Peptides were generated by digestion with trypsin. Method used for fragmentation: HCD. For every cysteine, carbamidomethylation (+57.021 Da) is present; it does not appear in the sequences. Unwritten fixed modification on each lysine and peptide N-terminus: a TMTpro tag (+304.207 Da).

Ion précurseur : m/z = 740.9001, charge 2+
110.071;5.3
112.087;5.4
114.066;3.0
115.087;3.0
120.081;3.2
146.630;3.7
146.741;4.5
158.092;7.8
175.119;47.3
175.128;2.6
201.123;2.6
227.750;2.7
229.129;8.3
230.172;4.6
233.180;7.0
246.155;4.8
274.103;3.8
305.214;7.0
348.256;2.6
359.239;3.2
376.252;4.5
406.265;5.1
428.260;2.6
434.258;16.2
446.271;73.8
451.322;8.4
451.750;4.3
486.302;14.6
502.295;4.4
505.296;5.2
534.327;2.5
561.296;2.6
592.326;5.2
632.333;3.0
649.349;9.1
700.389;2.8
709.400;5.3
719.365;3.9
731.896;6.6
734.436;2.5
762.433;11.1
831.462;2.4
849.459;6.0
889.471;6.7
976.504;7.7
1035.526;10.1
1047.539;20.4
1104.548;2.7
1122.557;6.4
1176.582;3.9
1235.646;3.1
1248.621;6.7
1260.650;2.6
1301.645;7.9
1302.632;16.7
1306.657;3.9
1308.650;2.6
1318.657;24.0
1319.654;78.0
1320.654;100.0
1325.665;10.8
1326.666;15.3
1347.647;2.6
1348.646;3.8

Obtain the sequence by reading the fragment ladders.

Converting the precursor at m/z 740.9001 (2+) to neutral mass gives 1479.786 Da.

In the y series, reading runs from the C-terminus and begins at water plus a proton (19.018):
y1 175.119: +156.101 = R
y2 246.155: +71.036 = A
y3 359.239: +113.084 = L/I
y4 446.271: +87.032 = S
y5 561.296: +115.025 = D
y6 632.333: +71.037 = A
y7 719.365: +87.032 = S
y9 889.471: +170.106 = possibly A + V, or G + L/I (order not shown)
y10 976.504: +87.033 = S
y11 1047.539: +71.035 = A
How far from the last y ion to MH+? 433.25 = E with the terminal +304.21

Reading from the N-terminal end, the b series starts at a proton (1.007):
b1 434.258: +433.251 = E with the terminal +304.21
b2 505.296: +71.038 = A
b3 592.326: +87.030 = S
b4 649.349: +57.023 = G
b5 762.433: +113.084 = L/I
b6 849.459: +87.026 = S
b ion 1035.526: +186.067 = possibly W, or A + D, or E + G (order not shown)
b ion 1122.557: +87.031 = S
b ion 1235.646: +113.089 = L/I
From the final b ion to the whole peptide (MH+ minus water): 227.14 = possibly A + R, or L/I + N, or Q + V (order not shown)

matched_peptide = EASGLSADSLAR; calculated_mass = 1479.785 Da. The mass differences alone cannot distinguish L from I.

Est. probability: 99%
Matched peaks: 175.119: y1, 246.155: y2, 359.239: y3, 446.271: y4, 561.296: y5, 632.333: y6, 719.365: y7, 889.471: y9, 976.504: y10, 1047.539: y11, 434.258: b1, 505.296: b2, 592.326: b3, 649.349: b4, 762.433: b5, 849.459: b6, 1035.526: b8, 1122.557: b9, 1235.646: b10, 1306.657: b11, 158.092: y1-NH3, 229.129: y2-NH3, 428.260: y4-H2O, 831.462: b6-H2O, 1104.548: b9-H2O, 406.265: a1, 734.436: a5, 731.896: prec-H2O++, 201.123: int(LS), 274.103: int(SAD), 112.087: imm(R-NH3), 305.214: tag ion